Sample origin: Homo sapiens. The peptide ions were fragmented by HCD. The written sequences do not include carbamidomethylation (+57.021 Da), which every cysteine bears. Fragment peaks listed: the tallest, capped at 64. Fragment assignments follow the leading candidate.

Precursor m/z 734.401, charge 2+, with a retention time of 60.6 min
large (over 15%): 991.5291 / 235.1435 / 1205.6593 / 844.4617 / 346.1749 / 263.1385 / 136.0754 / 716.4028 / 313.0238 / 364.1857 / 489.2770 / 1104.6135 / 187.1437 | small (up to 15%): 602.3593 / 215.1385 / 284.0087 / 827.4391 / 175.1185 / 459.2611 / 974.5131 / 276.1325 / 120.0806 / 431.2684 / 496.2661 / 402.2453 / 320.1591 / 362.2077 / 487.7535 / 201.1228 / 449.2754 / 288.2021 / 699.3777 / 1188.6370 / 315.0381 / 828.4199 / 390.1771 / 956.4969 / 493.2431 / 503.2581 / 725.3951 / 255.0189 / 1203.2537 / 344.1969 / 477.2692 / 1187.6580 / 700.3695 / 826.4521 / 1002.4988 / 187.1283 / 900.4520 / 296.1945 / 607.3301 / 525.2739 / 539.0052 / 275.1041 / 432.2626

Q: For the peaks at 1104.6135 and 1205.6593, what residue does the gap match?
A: Between the peaks lies a gap of 101.0458, matching threonine (T), for which the residue mass is 101.0477.

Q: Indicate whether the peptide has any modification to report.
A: The answer is no.

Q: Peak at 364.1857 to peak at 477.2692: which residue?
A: The gap amounts to 113.0835; the matching residue is leucine or isoleucine (L/I) at residue mass 113.0841.

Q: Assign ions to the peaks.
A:
- 175.1185: y1 +R
- 288.2021: y2 +L
- 402.2453: y3 +N
- 489.2770: y4 +S
- 602.3593: y5 +I
- 716.4028: y6 +N
- 844.4617: y7 +Q
- 991.5291: y8 +F
- 496.2661: y8++
- 1104.6135: y9 +I
- 1205.6593: y10 +T
- 263.1385: b2 +YV
- 364.1857: b3 +T
- 477.2692: b4 +I
- 699.3777: y6-NH3
- 826.4521: y7-H2O
- 827.4391: y7-NH3
- 487.7535: y8-NH3++
- 1187.6580: y10-H2O
- 1188.6370: y10-NH3
- 346.1749: b3-H2O
- 459.2611: b4-H2O
- 235.1435: a2
- 449.2754: a4
- 725.3951: parent-H2O++
- 187.1437: internal-TI-CO
- 201.1228: internal-VT
- 215.1385: internal-TI
- 276.1325: internal-FQ
- 344.1969: internal-TIF-H2O
- 362.2077: internal-TIF
- 390.1771: internal-FQN
- 503.2581: internal-IFQN
- 120.0806: Imm-F
- 136.0754: Imm-Y

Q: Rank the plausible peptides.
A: YVTIFQNISNLR [99%]

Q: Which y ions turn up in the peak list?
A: y1, y2, y3, y4, y5, y6, y7, y8, y9 and y10.

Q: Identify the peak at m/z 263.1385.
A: At m/z 263.1385: b2, corresponding to the first 2 residues (YV), charge 1+.